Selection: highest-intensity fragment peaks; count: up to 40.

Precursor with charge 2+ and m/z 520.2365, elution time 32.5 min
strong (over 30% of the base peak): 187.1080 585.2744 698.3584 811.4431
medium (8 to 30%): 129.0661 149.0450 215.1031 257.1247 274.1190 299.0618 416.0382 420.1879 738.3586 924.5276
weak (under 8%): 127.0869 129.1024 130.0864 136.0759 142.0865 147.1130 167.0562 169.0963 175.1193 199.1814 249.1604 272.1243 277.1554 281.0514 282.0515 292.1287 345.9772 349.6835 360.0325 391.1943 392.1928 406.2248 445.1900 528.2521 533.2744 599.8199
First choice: DWSH[+57.0215]YFK (speculative, 35%)
Measured neutral mass: 1038.458 Da
Peak labels: y(1)-H2O 129.1024, y(1)-NH3 130.0864, Y immonium 136.0759, y(1) 147.1130, a(2) 274.1190, y(2)-NH3 277.1554, y(5) 738.3586

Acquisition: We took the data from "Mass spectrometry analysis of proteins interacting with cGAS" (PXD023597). The sample was taken from Homo sapiens. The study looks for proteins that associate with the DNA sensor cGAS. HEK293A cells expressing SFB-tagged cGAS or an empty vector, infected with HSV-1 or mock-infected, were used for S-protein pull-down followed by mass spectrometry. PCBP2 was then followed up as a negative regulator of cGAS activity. Experimental condition: strain: HEK293A; material: cell lysate immunoprecipitate; extract: S-protein agarose pull-down, SDS-PAGE gel slices, trypsin digest. Proteolytic enzyme: trypsin. Fragmentation: HCD; instrument: LTQ Orbitrap Elite.